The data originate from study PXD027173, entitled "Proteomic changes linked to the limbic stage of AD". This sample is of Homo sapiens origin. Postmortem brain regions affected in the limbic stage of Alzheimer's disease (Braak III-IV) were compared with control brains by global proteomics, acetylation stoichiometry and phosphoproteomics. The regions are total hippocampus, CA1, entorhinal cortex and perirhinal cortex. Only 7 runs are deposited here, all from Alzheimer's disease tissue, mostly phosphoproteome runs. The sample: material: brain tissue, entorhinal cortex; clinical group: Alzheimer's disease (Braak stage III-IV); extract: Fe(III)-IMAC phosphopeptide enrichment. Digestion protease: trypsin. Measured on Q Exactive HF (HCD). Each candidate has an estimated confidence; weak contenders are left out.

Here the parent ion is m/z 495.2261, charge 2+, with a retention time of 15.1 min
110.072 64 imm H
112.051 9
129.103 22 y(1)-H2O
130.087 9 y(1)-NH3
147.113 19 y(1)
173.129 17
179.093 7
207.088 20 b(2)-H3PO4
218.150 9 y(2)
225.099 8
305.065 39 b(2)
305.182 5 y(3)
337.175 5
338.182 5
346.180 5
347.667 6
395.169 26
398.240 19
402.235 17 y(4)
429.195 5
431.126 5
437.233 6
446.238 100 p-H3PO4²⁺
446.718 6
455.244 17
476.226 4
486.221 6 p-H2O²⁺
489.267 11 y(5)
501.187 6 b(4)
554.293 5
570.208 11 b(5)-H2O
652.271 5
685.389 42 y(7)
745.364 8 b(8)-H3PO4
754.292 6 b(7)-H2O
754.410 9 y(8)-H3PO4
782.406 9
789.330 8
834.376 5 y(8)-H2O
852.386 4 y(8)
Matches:
* HS[Phospho]PVSPSAK | 99%
Modifications: phosphorylation on S2 | Calculated mass: 988.4379 Da | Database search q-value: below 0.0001 | Observed mass: 988.438 Da | Order not shown by the fragments: P3-V4